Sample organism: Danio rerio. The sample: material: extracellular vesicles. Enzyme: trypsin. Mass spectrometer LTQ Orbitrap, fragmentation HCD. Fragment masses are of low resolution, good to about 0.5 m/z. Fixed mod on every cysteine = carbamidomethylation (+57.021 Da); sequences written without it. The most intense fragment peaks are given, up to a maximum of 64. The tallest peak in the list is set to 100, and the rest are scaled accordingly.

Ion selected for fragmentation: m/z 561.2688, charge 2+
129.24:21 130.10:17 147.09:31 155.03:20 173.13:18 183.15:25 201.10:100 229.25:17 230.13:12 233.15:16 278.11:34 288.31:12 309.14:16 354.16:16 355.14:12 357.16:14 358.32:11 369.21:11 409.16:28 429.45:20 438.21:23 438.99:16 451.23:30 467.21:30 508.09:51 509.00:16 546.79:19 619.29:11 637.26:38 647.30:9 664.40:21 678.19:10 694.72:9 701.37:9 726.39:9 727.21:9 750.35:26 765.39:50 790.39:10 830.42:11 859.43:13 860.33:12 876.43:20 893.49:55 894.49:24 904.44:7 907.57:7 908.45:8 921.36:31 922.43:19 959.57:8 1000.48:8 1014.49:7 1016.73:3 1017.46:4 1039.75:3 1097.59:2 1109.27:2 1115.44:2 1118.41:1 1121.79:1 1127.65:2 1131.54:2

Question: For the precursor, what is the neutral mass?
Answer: Taking the proton mass 1.00728 off the m/z and then multiplying by 2 gives 1120.523 Da.

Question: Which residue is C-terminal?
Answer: Lysine, written K.

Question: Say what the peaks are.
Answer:
mz,ion
147.09,y1+
278.11,y2+
409.16,y3+
508.09,y4+
637.26,y5+
750.35,y6+
921.36,y8+
201.10,b2+
619.29,y5-H2O+
904.44,y8-NH3+
354.16,b4-H2O+
467.21,b5-H2O+
173.13,a2+
509.00,y4+ iso1
922.43,y8+ iso1

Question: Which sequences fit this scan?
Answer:
1. EAGNLEVMMK	0.99

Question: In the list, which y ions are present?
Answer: y1, y2, y3, y4, y5, y6 and y8.